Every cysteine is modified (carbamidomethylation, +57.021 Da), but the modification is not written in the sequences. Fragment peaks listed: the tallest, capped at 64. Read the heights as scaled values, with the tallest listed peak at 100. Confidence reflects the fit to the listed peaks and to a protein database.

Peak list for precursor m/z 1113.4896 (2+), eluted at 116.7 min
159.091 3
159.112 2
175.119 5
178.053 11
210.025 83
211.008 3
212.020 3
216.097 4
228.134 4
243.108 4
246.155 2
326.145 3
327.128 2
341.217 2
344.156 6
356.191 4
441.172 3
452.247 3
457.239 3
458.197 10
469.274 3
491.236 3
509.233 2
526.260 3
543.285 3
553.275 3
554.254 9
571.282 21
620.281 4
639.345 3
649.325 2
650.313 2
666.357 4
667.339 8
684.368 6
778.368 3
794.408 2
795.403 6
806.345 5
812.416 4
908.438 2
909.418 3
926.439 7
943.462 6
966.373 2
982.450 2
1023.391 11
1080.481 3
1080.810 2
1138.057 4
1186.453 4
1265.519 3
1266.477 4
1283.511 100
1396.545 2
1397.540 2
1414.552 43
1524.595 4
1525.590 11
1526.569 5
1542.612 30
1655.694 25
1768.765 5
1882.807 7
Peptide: NTQNLLQMPYGCGEQ(+0.98)NMAR - 80% or NTQNLLQMPYGCGEQN(+0.98)MAR - 15%
Too few site-determining ions to place the modification firmly.
From protein: Alpha-2-macroglobulin (A2M, Q7SIH1)
Species: Bos taurus
Neutral mass: 2224.965 Da
Fragment assignments (top candidate): y1 (175.119), y2 (246.155), y4 (491.236), y5 (620.281), y7 (806.345), y8 (966.373), y9 (1023.391), y10 (1186.453), y11 (1283.511), y12 (1414.552), y13 (1542.612), y14 (1655.694), y15 (1768.765), y16 (1882.807), b2 (216.097), b3 (344.156), b4 (458.197), b5 (571.282), b6 (684.368), b7 (812.416), b8 (943.462), y11-NH3 (1266.477), y12-H2O (1396.545), y12-NH3 (1397.540), y13-H2O (1524.595), y13-NH3 (1525.590), b3-H2O (326.145), b3-NH3 (327.128), b4-NH3 (441.172), b5-H2O (553.275), b5-NH3 (554.254), b6-H2O (666.357), b6-NH3 (667.339), b7-H2O (794.408), b7-NH3 (795.403), b8-NH3 (926.439), a5 (543.285), int(NL) (228.134), int(QN) (243.108), int(NLL) (341.217), int(QNL) (356.191), int(TQNL) (457.239), int(QNLL) (469.274)

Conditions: Species listed for the study: Homo sapiens and Mus musculus. Protease for the digest: trypsin. Measurements were performed with Q Exactive as the instrument.